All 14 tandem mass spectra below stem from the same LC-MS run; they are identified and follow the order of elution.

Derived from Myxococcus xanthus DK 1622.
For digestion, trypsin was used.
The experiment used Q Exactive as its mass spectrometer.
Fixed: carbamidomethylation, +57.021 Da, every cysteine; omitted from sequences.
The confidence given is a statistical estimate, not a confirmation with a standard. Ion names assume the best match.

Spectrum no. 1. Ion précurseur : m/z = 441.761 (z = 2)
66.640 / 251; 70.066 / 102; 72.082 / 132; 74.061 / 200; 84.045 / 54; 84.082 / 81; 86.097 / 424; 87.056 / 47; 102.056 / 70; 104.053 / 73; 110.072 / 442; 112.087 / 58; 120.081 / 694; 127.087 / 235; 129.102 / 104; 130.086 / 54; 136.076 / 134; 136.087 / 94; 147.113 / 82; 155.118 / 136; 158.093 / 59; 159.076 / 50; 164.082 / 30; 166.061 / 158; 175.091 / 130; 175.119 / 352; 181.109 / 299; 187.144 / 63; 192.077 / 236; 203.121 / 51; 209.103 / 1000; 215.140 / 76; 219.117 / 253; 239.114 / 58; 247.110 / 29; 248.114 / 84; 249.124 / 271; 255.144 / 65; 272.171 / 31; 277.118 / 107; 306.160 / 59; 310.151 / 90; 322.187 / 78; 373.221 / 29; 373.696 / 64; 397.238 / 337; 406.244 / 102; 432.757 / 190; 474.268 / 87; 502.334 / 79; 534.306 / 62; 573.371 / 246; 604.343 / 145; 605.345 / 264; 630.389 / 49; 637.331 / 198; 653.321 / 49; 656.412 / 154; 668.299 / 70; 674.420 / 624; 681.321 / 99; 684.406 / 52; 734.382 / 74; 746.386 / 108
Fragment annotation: 175.119 y1, 502.334 y4, 573.371 y5, 674.420 y6, 406.244 y7^2, 209.103 b2, 310.151 b3, 158.093 y1-17, 656.412 y6-18, 397.238 y7-18^2, 181.109 a2, 432.757 parent-18^2, 187.144 int TL-28, 215.140 int TL, 239.114 int HT, 74.061 Imm-T, 86.097 Imm-L/I, 110.072 Imm-H, 112.087 Imm-R-17
What it could be:
  AHTATLLR: very strong, 99%
Mods: none
Theoretical neutral mass: 881.5083 Da
Residues the ladder does not order: T5-L7

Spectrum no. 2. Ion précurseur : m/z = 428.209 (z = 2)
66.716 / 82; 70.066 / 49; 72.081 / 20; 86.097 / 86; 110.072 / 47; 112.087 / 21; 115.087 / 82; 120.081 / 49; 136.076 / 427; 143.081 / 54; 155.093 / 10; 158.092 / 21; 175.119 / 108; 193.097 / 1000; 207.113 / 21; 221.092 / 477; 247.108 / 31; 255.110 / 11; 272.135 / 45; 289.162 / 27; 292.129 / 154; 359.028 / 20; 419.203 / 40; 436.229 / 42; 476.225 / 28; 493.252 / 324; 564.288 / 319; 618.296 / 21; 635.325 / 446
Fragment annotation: 175.119 y1, 289.162 y2, 436.229 y3, 493.252 y4, 564.288 y5, 635.325 y6, 221.092 b2, 292.129 b3, 158.092 y1-17, 272.135 y2-17, 476.225 y4-17, 618.296 y6-17, 193.097 a2, 419.203 parent-18^2, 115.087 int AA-28, 143.081 int AA, 112.087 Imm-R-17, 120.081 Imm-F, 136.076 Imm-Y
What it could be:
  GYAAGFNR: very strong, 99%
Mods: none
Theoretical neutral mass: 854.4035 Da
Residues the ladder does not order: G1-Y2

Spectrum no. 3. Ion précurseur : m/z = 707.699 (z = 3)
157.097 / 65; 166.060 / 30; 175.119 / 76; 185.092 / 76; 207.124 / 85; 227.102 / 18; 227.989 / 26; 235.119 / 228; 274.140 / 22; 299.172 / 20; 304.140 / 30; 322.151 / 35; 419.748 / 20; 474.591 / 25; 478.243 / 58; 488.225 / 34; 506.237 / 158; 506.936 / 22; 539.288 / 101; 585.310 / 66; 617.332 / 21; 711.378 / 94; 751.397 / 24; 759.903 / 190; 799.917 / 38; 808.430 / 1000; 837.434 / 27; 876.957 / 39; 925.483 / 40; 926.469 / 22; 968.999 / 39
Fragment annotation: 175.119 y1, 837.434 y7, 711.378 y12^2, 759.903 y13^2, 808.430 y14^2, 876.957 y15^2, 925.483 y16^2, 968.999 y17^2, 185.092 b2, 506.237 b5, 751.397 y13-17^2, 799.917 y14-17^2, 488.225 b5-18, 157.097 a2, 478.243 a5, 207.124 int PH-28, 235.119 int PH, 304.140 int SPH-18, 322.151 int SPH
What it could be:
  SPSPHPPPPPHRPVAMTYR: strong, 90%
Mods: none
Theoretical neutral mass: 2120.0738 Da
Residues the ladder does not order: S1-P2, P8-R12, P13-Y18

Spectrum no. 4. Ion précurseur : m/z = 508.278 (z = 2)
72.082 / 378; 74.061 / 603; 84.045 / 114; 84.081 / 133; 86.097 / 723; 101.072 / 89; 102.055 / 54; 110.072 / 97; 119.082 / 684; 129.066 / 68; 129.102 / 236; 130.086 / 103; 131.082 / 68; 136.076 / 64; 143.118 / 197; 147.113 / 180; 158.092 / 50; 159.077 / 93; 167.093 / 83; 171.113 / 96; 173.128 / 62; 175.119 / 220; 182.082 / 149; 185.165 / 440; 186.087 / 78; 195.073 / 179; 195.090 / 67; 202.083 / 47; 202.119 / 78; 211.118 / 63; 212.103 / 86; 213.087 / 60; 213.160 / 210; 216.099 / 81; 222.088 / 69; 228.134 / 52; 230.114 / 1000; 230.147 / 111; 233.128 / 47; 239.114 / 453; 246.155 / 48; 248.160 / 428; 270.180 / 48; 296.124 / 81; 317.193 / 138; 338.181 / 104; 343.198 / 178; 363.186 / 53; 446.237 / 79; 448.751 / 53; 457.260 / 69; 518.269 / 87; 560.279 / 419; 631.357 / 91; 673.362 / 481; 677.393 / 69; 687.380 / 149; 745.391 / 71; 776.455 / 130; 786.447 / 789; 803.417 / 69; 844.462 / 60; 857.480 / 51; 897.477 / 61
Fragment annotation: 175.119 y1, 246.155 y2, 317.193 y3, 446.237 y4, 560.279 y5, 673.362 y6, 786.447 y7, 230.114 b2, 343.198 b3, 158.092 y1-17, 897.477 y8-17, 448.751 y8-18^2, 212.103 b2-18, 213.087 b2-17, 74.061 a1, 202.119 a2, 228.134 int LN, 84.045 Imm-E-18, 86.097 Imm-L/I, 101.072 Imm-Q, 102.055 Imm-E
What it could be:
  TQLLNEAAR: very strong, 99%
Mods: none
Theoretical neutral mass: 1014.5458 Da
Residues the ladder does not order: T1-Q2

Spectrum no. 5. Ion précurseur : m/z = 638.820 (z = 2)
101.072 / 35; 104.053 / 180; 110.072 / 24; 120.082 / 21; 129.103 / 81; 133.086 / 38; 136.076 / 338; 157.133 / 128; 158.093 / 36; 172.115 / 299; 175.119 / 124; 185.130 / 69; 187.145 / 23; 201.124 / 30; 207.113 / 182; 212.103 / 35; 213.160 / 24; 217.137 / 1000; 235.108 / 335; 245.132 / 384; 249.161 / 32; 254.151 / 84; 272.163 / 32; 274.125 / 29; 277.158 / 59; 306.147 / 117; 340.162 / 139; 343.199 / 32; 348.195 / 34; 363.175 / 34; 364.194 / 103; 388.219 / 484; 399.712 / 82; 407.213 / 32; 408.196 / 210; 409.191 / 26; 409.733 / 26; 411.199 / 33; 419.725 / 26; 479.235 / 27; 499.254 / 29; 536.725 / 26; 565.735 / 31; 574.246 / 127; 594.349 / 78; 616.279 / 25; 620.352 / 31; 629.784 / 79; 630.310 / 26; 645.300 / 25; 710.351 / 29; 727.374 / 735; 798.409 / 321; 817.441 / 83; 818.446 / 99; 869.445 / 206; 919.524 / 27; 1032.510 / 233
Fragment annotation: 388.219 y4, 727.374 y7, 364.194 y7^2, 798.409 y8, 399.712 y8^2, 869.445 y9, 1032.510 y10, 245.132 b2, 408.196 b3, 479.235 b4, 129.103 y1-18, 499.254 y5-17, 710.351 y7-17, 217.137 a2, 207.113 int YA-28, 212.103 int PN, 235.108 int YA, 306.147 int YAA, 340.162 int PNQ, 348.195 int IYA, 411.199 int APNQ, 101.072 Imm-Q, 104.053 Imm-M, 136.076 Imm-Y
What it could be:
  MIYAAPNQPGSK: very strong, 99%
Mods: none
Theoretical neutral mass: 1275.6282 Da
Residues the ladder does not order: M1-I2, P6-Q8, P9-K12

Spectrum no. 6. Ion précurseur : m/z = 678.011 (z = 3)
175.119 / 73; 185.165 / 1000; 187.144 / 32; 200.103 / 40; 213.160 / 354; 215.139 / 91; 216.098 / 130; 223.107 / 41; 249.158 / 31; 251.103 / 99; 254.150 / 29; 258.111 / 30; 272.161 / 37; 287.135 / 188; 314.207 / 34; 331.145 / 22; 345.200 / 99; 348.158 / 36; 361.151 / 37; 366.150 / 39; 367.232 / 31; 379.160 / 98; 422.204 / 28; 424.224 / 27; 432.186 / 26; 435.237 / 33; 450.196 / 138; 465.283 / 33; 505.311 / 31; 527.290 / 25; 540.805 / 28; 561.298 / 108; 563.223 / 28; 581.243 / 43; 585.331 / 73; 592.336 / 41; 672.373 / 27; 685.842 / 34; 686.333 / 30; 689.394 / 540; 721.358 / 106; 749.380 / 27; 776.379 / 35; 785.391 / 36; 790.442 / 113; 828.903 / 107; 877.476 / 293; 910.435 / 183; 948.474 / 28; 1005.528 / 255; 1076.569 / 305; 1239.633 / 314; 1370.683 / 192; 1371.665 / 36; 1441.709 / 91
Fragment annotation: 505.311 y4, 592.336 y5, 689.394 y6, 345.200 y6^2, 790.442 y7, 877.476 y8, 1005.528 y9, 1076.569 y10, 1239.633 y11, 1370.683 y12, 685.842 y12^2, 1441.709 y13, 721.358 y13^2, 785.391 y14^2, 828.903 y15^2, 910.435 y16^2, 213.160 b2, 672.373 y6-17, 185.165 a2, 200.103 int QA, 216.098 int SQ, 223.107 int YS-28, 251.103 int YS, 287.135 int SQA, 331.145 int QAM, 361.151 int YSQ-18, 366.150 int AMY, 379.160 int YSQ, 450.196 int YSQA
What it could be:
  VIYSQAMYAQSTPSTTRK: very strong, 99%
Mods: none
Theoretical neutral mass: 2031.0095 Da
Residues the ladder does not order: V1-I2, T15-K18

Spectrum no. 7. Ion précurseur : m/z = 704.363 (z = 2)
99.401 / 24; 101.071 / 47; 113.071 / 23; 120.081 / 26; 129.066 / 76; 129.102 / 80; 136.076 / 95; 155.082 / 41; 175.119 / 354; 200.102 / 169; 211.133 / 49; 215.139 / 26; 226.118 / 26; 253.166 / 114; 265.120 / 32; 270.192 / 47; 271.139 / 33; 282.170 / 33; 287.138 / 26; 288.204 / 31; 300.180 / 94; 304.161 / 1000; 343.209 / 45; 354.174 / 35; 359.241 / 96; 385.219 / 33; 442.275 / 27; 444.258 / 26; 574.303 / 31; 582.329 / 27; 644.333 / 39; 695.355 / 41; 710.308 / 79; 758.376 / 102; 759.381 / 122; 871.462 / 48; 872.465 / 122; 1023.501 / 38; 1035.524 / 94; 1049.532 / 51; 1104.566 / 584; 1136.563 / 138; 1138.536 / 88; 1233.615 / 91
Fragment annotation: 175.119 y1, 304.161 y2, 710.308 y6, 1023.501 y9, 1138.536 y10, 270.192 b2, 385.219 b3, 1104.566 b10, 1233.615 b11, 287.138 y2-17, 253.166 b2-17, 582.329 b5-17, 695.355 parent-18^2, 101.071 int GA-28, 129.066 int GA, 215.139 int TL, 136.076 Imm-Y
What it could be:
  LRDTLVGAYDER: strong, 90%
Mods: none
Theoretical neutral mass: 1406.7154 Da
Residues the ladder does not order: L1-R2, T4-V6, G7-D10

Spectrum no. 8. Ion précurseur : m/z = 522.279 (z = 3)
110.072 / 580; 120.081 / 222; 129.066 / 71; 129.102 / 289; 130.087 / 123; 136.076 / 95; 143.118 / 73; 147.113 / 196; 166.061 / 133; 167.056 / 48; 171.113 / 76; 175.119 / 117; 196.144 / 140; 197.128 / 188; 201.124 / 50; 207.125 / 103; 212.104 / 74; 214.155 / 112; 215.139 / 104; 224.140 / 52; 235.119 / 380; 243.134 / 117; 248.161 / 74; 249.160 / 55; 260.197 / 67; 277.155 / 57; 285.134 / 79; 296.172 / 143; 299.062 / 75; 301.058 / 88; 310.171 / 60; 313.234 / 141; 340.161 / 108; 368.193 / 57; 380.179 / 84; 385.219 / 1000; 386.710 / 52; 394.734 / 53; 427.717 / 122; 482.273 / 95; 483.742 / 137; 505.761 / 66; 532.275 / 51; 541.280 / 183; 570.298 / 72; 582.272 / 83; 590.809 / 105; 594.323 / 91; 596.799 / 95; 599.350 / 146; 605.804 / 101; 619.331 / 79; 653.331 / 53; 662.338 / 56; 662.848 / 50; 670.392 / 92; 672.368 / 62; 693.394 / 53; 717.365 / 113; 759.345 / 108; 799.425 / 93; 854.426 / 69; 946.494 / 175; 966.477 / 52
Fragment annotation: 147.113 y1, 260.197 y2, 599.350 y5, 670.392 y6, 799.425 y7, 946.494 y8, 590.809 y10^2, 385.219 b3, 482.273 b4, 619.331 b5, 310.171 b5^2, 966.477 b8, 483.742 b8^2, 532.275 b9^2, 129.102 y1-18, 130.087 y1-17, 368.193 b3-17, 207.125 int PH-28, 212.104 int PN, 235.119 int PH, 285.134 int HF, 340.161 int PNQ, 110.072 Imm-H, 120.081 Imm-F
What it could be:
  RLDPHFEAPNQIK: very strong, 99%
Mods: none
Theoretical neutral mass: 1563.8158 Da
Residues the ladder does not order: R1-D3, N10-Q11

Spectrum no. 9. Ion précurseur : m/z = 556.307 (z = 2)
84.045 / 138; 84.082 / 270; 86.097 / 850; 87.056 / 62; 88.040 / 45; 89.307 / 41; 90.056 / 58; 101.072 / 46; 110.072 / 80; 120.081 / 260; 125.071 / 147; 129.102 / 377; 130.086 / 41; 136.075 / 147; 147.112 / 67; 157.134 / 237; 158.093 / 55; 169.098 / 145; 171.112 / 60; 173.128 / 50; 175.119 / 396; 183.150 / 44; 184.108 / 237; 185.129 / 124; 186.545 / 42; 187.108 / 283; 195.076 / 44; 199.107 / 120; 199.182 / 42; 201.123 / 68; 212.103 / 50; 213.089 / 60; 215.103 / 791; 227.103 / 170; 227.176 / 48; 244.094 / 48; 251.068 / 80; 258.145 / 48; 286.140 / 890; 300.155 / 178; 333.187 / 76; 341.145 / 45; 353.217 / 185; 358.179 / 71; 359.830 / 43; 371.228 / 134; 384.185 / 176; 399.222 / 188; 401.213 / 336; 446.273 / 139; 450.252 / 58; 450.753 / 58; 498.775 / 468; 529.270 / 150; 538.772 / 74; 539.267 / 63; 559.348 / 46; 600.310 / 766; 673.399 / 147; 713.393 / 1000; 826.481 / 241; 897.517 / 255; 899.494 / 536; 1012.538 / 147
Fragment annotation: 175.119 y1, 401.213 y3, 529.270 y4, 600.310 y5, 713.393 y6, 826.481 y7, 897.517 y8, 1012.538 y9, 215.103 b2, 286.140 b3, 399.222 b4, 158.093 y1-17, 384.185 y3-17, 187.108 a2, 258.145 a3, 371.228 a4, 157.134 int AI-28, 185.129 int AI, 199.107 int PE-28, 199.182 int IL-28, 227.103 int PE, 227.176 int IL, 300.155 int DAI, 84.045 Imm-E-18, 86.097 Imm-L/I, 88.040 Imm-D, 101.072 Imm-Q
What it could be:
  VDAILAQPER: very strong, 99%
Mods: none
Theoretical neutral mass: 1110.6033 Da
Residues the ladder does not order: P8-E9

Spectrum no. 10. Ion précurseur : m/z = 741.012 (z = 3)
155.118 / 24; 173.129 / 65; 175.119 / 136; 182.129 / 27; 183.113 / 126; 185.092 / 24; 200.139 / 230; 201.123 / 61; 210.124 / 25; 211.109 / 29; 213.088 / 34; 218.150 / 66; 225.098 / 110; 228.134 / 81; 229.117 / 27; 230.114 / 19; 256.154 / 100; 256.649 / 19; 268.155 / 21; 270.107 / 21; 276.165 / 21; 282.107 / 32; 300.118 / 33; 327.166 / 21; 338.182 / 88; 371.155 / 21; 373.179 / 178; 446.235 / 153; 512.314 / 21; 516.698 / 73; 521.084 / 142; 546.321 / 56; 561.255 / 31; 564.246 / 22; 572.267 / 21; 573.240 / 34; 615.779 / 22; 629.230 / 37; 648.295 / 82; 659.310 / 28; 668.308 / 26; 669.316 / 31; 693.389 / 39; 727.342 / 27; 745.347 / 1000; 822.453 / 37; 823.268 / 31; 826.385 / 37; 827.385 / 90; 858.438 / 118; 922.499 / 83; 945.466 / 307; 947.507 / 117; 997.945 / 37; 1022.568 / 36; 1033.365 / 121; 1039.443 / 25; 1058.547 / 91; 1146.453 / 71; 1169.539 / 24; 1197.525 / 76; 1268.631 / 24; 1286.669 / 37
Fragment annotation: 175.119 y1, 446.235 y4, 648.295 y6, 745.347 y7, 373.179 y7^2, 858.438 y8, 945.466 y9, 1058.547 y10, 1286.669 y12, 228.134 b2, 727.342 y7-18, 210.124 b2-18, 211.109 b2-17, 629.230 b6-18, 1033.365 b9-17, 516.698 b9-18^2, 1146.453 b10-17, 573.240 b10-18^2, 200.139 a2, 173.129 int LS-28, 183.113 int LS-18, 185.092 int PS, 201.123 int LS, 229.117 int DL, 282.107 int PSD-18, 300.118 int PSD, 371.155 int PSDA
What it could be:
  QVGSCDCKDLLSLPSDAAER: very strong, 99%
Mods: only the fixed ones
Theoretical neutral mass: 2220.0151 Da
Residues the ladder does not order: Q1-V2, G3-K8, D9-L10, S15-D16, A17-E19
Probable co-eluting peptide: RYGYQTGPDSAVTQFTQVAK [z=3] - 218.150 y2, 546.321 y5, 693.389 y6, 826.385 b7, 922.499 y8

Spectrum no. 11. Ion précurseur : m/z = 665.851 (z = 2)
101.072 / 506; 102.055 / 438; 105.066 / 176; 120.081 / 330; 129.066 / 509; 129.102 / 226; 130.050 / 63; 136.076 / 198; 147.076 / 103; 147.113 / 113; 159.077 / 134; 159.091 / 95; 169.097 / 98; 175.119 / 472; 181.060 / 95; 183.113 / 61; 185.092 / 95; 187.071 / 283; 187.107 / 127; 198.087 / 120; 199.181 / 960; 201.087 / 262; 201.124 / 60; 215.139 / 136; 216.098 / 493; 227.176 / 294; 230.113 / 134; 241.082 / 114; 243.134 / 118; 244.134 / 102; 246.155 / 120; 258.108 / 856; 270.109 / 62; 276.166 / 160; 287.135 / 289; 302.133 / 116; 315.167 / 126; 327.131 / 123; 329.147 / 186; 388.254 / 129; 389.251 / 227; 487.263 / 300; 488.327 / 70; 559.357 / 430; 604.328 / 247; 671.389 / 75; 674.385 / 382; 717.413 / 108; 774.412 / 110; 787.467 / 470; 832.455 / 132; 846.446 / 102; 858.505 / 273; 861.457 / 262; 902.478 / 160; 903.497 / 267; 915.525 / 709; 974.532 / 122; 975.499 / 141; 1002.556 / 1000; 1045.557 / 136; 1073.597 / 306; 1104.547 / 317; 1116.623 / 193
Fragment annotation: 175.119 y1, 276.166 y2, 389.251 y3, 559.357 y5, 674.385 y6, 787.467 y7, 858.505 y8, 915.525 y9, 1002.556 y10, 1073.597 y11, 129.066 b2, 258.108 b3, 329.147 b4, 101.072 a2, 230.113 a3, 159.077 int AS, 187.071 int GE, 198.087 int ASG-18, 201.087 int EA, 215.139 int LT, 216.098 int ASG, 287.135 int ASGA, 102.055 Imm-E
What it could be:
  AGEASGALDAVLTR: very strong, 99%
Mods: none
Theoretical neutral mass: 1329.6888 Da
Residues the ladder does not order: A1-G2, A10-V11

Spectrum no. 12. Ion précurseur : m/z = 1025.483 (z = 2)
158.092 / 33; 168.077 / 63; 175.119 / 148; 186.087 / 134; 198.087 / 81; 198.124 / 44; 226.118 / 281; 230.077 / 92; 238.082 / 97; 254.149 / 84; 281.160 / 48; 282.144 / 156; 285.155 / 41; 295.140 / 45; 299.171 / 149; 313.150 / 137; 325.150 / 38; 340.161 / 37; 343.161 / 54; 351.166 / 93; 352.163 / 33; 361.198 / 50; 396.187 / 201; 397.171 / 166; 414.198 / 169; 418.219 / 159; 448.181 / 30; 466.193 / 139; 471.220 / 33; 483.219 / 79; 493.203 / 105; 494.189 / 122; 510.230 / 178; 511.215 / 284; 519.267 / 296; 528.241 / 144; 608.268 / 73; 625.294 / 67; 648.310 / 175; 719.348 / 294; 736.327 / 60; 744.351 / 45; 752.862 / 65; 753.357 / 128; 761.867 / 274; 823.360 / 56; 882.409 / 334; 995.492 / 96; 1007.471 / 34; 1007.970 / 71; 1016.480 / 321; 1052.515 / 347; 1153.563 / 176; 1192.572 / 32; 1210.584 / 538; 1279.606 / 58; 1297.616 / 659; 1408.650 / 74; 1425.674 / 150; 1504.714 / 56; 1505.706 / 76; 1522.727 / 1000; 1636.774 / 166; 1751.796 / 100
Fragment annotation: 175.119 y1, 361.198 y2, 418.219 y3, 519.267 y4, 648.310 y5, 719.348 y6, 882.409 y7, 995.492 y8, 1052.515 y9, 1153.563 y10, 1210.584 y11, 1297.616 y12, 1425.674 y13, 1522.727 y14, 761.867 y14^2, 1636.774 y15, 1751.796 y16, 186.087 b2, 299.171 b3, 414.198 b4, 528.241 b5, 625.294 b6, 753.357 b7, 1192.572 y11-18, 1279.606 y12-18, 1408.650 y13-17, 1504.714 y14-18, 1505.706 y14-17, 752.862 y14-18^2, 168.077 b2-18, 281.160 b3-18, 282.144 b3-17, 396.187 b4-18, 397.171 b4-17, 510.230 b5-18, 511.215 b5-17, 608.268 b6-17, 736.327 b7-17, 823.360 b8-17, 158.092 a2, 1016.480 parent-18^2, 198.124 int PQ-28, 226.118 int PQ, 230.077 int DN, 295.140 int PQS-18, 313.150 int PQS, 340.161 int NPQ, 343.161 int LDN, 471.220 int PQSGT
What it could be:
  QGLDNPQSGTGLYAETGWR: very strong, 99%
Mods: none
Theoretical neutral mass: 2048.9552 Da
Residues the ladder does not order: Q1-G2

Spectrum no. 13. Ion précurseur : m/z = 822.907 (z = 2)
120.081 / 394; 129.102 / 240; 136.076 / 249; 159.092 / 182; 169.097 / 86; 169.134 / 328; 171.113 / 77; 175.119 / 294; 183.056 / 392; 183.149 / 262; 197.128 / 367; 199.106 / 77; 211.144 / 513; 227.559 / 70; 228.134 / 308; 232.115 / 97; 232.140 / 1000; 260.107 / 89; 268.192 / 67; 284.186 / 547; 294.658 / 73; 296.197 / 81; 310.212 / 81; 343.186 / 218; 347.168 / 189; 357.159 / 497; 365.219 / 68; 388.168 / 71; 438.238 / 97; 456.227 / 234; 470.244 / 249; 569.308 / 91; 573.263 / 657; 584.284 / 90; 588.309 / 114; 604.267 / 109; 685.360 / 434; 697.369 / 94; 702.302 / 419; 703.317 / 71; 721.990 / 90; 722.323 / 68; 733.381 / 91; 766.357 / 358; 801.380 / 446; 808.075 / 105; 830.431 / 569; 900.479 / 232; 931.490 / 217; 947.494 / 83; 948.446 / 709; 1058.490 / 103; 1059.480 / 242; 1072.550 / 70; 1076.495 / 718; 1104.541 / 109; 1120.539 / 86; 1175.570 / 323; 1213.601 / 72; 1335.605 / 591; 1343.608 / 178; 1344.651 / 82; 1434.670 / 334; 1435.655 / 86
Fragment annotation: 175.119 y1, 232.140 y2, 347.168 y3, 573.263 y5, 702.302 y6, 801.380 y7, 948.446 y8, 1076.495 y9, 1175.570 y10, 1335.605 y11, 1434.670 y12, 766.357 y13^2, 211.144 b2, 310.212 b3, 470.244 b4, 569.308 b5, 697.369 b6, 1072.550 b9, 1058.490 y9-18, 1059.480 y9-17, 183.149 a2, 169.134 int PV-28, 197.128 int PV, 228.134 int VQ, 260.107 int VC, 357.159 int PVC, 388.168 int CVQ, 456.227 int PVCV, 584.284 int PVCVQ, 120.081 Imm-F
What it could be:
  IPVCVQFVEPEDGR: very strong, 99%
Mods: only the fixed ones
Theoretical neutral mass: 1643.7977 Da
Residues the ladder does not order: P10-E11

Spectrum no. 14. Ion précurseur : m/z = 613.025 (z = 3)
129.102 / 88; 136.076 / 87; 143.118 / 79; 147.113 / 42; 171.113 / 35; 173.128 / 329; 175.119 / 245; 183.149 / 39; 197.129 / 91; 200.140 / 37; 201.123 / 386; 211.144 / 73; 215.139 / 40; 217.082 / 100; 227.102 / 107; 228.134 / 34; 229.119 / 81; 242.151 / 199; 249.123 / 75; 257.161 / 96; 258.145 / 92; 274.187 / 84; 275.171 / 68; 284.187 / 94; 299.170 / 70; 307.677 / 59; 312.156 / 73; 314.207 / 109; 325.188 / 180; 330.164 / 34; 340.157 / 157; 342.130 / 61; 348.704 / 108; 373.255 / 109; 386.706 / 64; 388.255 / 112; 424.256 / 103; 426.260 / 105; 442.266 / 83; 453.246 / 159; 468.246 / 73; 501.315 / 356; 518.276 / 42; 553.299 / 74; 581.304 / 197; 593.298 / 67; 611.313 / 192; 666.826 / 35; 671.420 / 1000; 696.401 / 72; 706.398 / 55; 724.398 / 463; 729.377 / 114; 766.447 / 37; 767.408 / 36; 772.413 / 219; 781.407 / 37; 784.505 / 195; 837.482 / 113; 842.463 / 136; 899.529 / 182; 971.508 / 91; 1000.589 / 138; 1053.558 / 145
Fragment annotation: 175.119 y1, 274.187 y2, 373.255 y3, 501.315 y4, 671.420 y6, 784.505 y7, 899.529 y8, 453.246 b4, 611.313 b6, 724.398 b7, 837.482 b8, 1053.558 b10, 257.161 y2-17, 518.276 b10-18^2, 696.401 a7, 143.118 int GI-28, 171.113 int GI, 197.129 int IT-18, 200.140 int QV-28, 201.123 int DI-28, 215.139 int IT, 217.082 int TD, 228.134 int QV, 229.119 int DI, 242.151 int IQ, 299.170 int GIQ, 312.156 int LTD-18, 330.164 int LTD
What it could be:
  TTHITGILTDIGIQVVR: very strong, 99%
Mods: none
Theoretical neutral mass: 1836.0469 Da
Residues the ladder does not order: T1-I4, T5-G6, G12-I13